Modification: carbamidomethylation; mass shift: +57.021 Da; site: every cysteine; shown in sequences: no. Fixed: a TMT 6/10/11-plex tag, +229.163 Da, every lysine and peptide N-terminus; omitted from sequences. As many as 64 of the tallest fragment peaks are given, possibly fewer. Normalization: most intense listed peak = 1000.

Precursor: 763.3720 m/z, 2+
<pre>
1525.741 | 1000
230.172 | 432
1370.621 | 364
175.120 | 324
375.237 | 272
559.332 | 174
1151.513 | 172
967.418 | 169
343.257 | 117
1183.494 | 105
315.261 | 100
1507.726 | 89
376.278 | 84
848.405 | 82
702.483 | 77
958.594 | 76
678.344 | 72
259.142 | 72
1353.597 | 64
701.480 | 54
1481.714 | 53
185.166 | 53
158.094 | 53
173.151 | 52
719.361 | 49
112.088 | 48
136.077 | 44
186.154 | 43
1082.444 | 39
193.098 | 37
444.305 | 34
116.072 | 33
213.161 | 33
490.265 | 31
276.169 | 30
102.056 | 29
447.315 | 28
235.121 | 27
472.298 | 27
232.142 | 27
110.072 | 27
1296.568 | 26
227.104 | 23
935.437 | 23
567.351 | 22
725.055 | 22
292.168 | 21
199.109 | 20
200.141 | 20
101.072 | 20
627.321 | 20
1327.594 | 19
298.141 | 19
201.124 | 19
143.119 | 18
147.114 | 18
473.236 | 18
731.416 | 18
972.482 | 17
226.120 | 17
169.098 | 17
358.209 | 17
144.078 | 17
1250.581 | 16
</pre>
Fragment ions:
| m/z | ion |
|---|---|
| 175.120 | y1 +R |
| 276.169 | y2 +T |
| 375.237 | y3 +V |
| 490.265 | y4 +D |
| 678.344 | y6 +ST |
| 967.418 | y8 +CE |
| 1082.444 | y9 +D |
| 1183.494 | y10 +T |
| 343.257 | b1 +L |
| 444.305 | b2 +T |
| 559.332 | b3 +D |
| 719.361 | b4 +C |
| 848.405 | b5 +E |
| 935.437 | b6 +S |
| 1151.513 | b8 +TD |
| 1250.581 | b9 +V |
| 158.094 | y1-NH3 |
| 259.142 | y2-NH3 |
| 358.209 | y3-NH3 |
| 473.236 | y4-NH3 |
| 315.261 | a1 |
| 1525.741 | p |
| 102.056 | immonium E |
| 112.088 | immonium R-NH3 |
| 230.172 | whole tag |
Sequence: LTDCESTDVTR
Match probability: 0.99
Modified residues: only the fixed ones | Mass error: +0.1 ppm | Intensity explained: 68% | Cleavages seen: 10 of 10 | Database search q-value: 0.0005 | From protein: DNA topoisomerase 4 subunit B (parE, Q0K8C2) | Position in protein: 421-431 | Protein's organism: Cupriavidus necator | Observed mass: 1524.729 Da | Order not fixed by the main ion series: none

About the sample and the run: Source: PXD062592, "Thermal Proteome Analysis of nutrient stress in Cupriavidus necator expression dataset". The sample analysed here came from Cupriavidus necator H16. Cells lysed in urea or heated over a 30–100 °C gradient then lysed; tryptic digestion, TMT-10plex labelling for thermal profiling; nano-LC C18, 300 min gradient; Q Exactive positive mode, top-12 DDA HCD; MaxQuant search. Cleavage enzyme: trypsin. Spectra were acquired on Q Exactive. Fragments with a clear isotope pattern were recalculated as singly charged ions.